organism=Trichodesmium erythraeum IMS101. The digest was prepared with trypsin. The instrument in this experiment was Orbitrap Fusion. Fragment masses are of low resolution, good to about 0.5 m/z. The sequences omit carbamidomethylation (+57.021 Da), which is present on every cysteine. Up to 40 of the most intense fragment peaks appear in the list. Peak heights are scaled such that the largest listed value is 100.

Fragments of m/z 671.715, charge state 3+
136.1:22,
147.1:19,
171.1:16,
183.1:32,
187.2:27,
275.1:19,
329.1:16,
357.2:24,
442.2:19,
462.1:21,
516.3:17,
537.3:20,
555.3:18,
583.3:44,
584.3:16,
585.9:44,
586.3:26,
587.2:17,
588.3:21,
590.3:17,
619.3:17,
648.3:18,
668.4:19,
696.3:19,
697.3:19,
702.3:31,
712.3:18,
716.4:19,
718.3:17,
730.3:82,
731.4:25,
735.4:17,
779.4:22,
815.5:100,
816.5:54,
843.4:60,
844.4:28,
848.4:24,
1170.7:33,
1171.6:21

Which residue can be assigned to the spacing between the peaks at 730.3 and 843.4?
Delta = 113.1; match: leucine or isoleucine (L/I) (residue mass 113.1).

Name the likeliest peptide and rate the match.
{"TRNPGGFIPPQLFLTLNK": "99%"}

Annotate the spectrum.
147.1 = y1; 588.3 = y5; 735.4 = y6; 848.4 = y7; 537.3 = y9^2+; 1170.7 = y10; 585.9 = y10^2+; 730.3 = b7; 843.4 = b8; 357.2 = y3-17; 712.3 = b7-18; 555.3 = a6; 702.3 = a7; 583.3 = b6 or b11^2+; 731.4 = b7 iso1; 844.4 = b8 iso1; 1171.6 = y10 iso1

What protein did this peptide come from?
Sulfite reductase [ferredoxin] (Tery_3544, Q10YP3), residues 79 to 96.

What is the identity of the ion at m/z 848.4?
Assignment for m/z 848.4: y7, i.e. the last 7 residues (LFLTLNK), charge 1+.

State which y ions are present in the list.
y1, y5, y6, y7, y9 and y10.